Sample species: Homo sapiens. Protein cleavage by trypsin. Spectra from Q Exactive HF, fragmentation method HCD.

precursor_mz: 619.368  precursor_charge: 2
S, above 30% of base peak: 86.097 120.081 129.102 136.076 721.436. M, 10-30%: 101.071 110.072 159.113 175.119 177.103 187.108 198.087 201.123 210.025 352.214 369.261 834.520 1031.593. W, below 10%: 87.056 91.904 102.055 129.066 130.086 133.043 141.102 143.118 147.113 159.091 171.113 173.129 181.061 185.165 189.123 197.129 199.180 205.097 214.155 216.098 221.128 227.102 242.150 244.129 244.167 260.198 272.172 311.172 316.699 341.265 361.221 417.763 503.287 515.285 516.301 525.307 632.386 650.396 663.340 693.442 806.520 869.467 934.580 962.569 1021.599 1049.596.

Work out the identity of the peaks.
86.10  immonium L/I
101.07  immonium Q
171.11  y_2-H2O
189.12  y_2
316.70  b_6-H2O++
341.27  a_3
352.21  b_7-H2O++
361.22  b_7++
369.26  b_3
417.76  b_8++
516.30  b_10-H2O++
525.31  b_10++
632.39  b_6-H2O
650.40  b_6
693.44  a_7
721.44  b_7
806.52  a_8
834.52  b_8
869.47  y_9
934.58  a_9
962.57  b_9
1031.59  b_10-H2O

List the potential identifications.
1. RVLPPSALQSVA | 0.99